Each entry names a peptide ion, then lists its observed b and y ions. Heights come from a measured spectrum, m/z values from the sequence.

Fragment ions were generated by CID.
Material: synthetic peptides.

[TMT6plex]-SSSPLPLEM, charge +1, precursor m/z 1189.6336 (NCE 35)
404.234 6 b2
489.238 11 y4
491.266 24 b3
588.319 3 b4
699.375 9 y6
701.403 100 b5
786.407 3 y7
798.456 5 b6
911.540 39 b7
1040.583 99 b8

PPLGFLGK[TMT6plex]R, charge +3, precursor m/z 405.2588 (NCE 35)
453.790 10 y6(2+)
510.332 13 y7(2+)
520.329 1 b8(2+)
558.858 100 y8(2+)

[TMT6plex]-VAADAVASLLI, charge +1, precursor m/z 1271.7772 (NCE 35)
400.276 2 b2
471.313 3 b3
586.340 34 b4
657.377 22 b5
756.445 39 b6
827.482 36 b7
872.509 1 y9
914.514 37 b8
943.546 1 y10
1027.599 56 b9
1140.683 100 b10

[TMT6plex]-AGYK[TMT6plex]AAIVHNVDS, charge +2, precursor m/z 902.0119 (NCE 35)
301.207 1 b1
358.229 2 b2
510.816 10 b6(2+)
521.292 2 b3
567.358 21 b7(2+)
571.247 13 y5
616.892 36 b8(2+)
670.315 9 y6
685.421 38 b9(2+)
742.443 65 b10(2+)
751.912 3 y12(2+)
783.400 5 y7
791.977 66 b11(2+)
849.491 100 b12(2+)
854.437 3 y8
878.550 6 b4
925.474 1 y9
949.587 6 b5
1020.624 16 b6
1133.708 34 b7
1232.777 40 b8
1282.732 2 y10
1369.836 2 b9
1502.816 1 y12

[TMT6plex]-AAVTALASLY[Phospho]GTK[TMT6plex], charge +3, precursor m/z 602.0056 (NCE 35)
188.642 2 y1(2+)
301.207 4 b1
372.244 3 b2
376.276 100 y1
389.191 2 y4(2+)
445.733 17 y5(2+)
471.313 10 b3
477.323 9 y2
489.249 38 y6(2+)
524.768 6 y7(2+)
534.345 37 y3
572.361 24 b4
581.310 56 y8(2+)
643.398 9 b5
667.352 2 y10(2+)
752.405 2 y12(2+)
756.482 13 b6
777.375 33 y4
827.519 40 b7
890.459 3 y5
914.551 8 b8
977.491 2 y6
1027.635 5 b9
1048.528 16 y7

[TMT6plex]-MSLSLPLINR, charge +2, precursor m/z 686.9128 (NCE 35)
289.162 4 y2
361.211 39 b1
402.246 5 y3
406.753 2 y7(2+)
448.243 36 b2
506.811 1 y9(2+)
515.330 5 y4
561.327 35 b3
612.383 71 y5
648.359 60 b4
725.467 22 y6
761.443 100 b5
812.499 60 y7
858.496 5 b6
925.583 35 y8
971.580 51 b7
1012.615 96 y9
1084.664 23 b8
1198.707 25 b9

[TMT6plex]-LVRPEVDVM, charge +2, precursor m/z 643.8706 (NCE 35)
343.254 3 b1
412.763 5 b5(2+)
442.323 2 b2
462.297 2 b6(2+)
519.811 100 b7(2+)
569.345 19 b8(2+)
598.424 4 b3
689.317 1 y6
845.419 2 y7
944.487 4 y8
1038.615 2 b7
1137.683 1 b8

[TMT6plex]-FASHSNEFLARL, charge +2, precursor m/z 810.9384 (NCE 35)
359.240 1 y3
377.239 10 b1
437.224 2 b6(2+)
448.276 8 b2
472.324 4 y4
475.259 1 y8(2+)
501.746 12 b7(2+)
535.308 8 b3
575.280 20 b8(2+)
587.304 3 y10(2+)
619.393 14 y5
622.823 6 y11(2+)
631.822 6 b9(2+)
667.341 6 b10(2+)
672.367 10 b4
745.391 100 b11(2+)
748.435 9 y6
759.399 6 b5
862.478 4 y7
873.442 3 b6
949.510 10 y8
1002.484 10 b7
1086.569 9 y9
1149.553 4 b8
1173.601 12 y10
1244.638 12 y11
1262.637 3 b9
1333.674 3 b10

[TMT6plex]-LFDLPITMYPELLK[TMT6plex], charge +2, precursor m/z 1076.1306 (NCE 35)
343.254 5 b1
376.276 9 y1
489.360 6 y2
490.323 7 b2
602.444 8 y3
605.350 100 b3
717.417 3 y10(2+)
718.434 34 b4
731.486 1 y4
815.486 5 b5
828.539 42 y5
928.570 11 b6
991.603 24 y6
1029.618 8 b7
1122.643 8 y7
1160.659 9 b8
1223.691 13 y8
1323.722 16 b9
1336.775 4 y9
1433.828 63 y10
1546.912 39 y11
1549.817 3 b11
1661.939 4 y12
1662.901 4 b12
1775.985 5 b13
1809.007 4 y13

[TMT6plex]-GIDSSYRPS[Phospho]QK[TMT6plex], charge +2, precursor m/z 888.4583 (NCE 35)
287.192 2 b1
376.276 27 y1
400.276 8 b2
462.747 3 y5(2+)
504.334 21 y2
515.303 100 b3
544.279 6 y6(2+)
587.795 4 y7(2+)
602.335 10 b4
631.311 10 y8(2+)
636.795 1 b9(2+)
671.333 20 y3
688.824 18 y9(2+)
689.367 9 b5
700.824 24 b10(2+)
745.366 4 y10(2+)
768.385 22 y4
852.430 21 b6
924.487 3 y5
1008.531 66 b7
1087.550 4 y6
1174.582 35 y7
1261.614 66 y8
1272.582 2 b9
1376.641 3 y9
1400.641 9 b10

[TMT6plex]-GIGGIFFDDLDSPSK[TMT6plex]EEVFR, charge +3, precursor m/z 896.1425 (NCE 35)
287.192 2 b1
400.276 3 b2
421.256 5 y3
457.297 2 b3
514.319 4 b4
550.298 6 y4
562.319 4 y7(2+)
610.845 8 y8(2+)
627.403 9 b5
654.361 100 y9(2+)
679.341 2 y5
711.875 3 y10(2+)
768.417 32 y11(2+)
774.471 9 b6
921.540 4 b7
1004.543 2 b15(2+)
1030.512 6 y15(2+)
1036.567 21 b8
1069.065 7 b16(2+)
1115.565 3 y17(2+)
1123.631 1 y7
1133.586 14 b17(2+)
1144.076 10 y18(2+)
1151.593 31 b9
1183.120 5 b18(2+)
1200.618 3 y19(2+)
1220.684 6 y8
1256.654 13 b19(2+)
1264.677 17 b10
1307.716 5 y9
1379.704 43 b11
1422.743 2 y10
1466.736 2 b12

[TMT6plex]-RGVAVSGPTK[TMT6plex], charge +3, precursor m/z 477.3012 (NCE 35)
239.165 8 y2(2+)
271.684 4 b3(2+)
287.692 79 y3(2+)
307.203 50 b4(2+)
316.202 8 y4(2+)
356.737 38 b5(2+)
359.718 8 y5(2+)
376.276 100 y1
386.271 25 b1
400.253 54 b6(2+)
409.253 4 y6(2+)
428.764 96 b7(2+)
443.293 12 b2
444.771 17 y7(2+)
494.305 8 y8(2+)
522.816 8 y9(2+)
527.814 21 b9(2+)
542.361 12 b3
574.376 75 y3
613.398 25 b4
631.398 50 y4
712.467 33 b5
718.430 42 y5
799.499 17 b6
817.498 4 y6
856.520 29 b7

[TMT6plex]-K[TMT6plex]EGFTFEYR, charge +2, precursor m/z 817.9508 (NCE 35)
338.182 91 y2
431.708 2 y6(2+)
460.784 3 b4(2+)
467.225 3 y3
511.308 10 b5(2+)
584.842 8 b6(2+)
587.428 30 b1
614.293 7 y4
649.363 75 b7(2+)
715.341 11 y5
716.471 52 b2
730.895 36 b8(2+)
773.492 6 b3
862.409 5 y6
919.431 50 y7
920.561 42 b4
1021.608 10 b5
1048.473 23 y8
1168.677 10 b6
1297.719 100 b7
1460.783 22 b8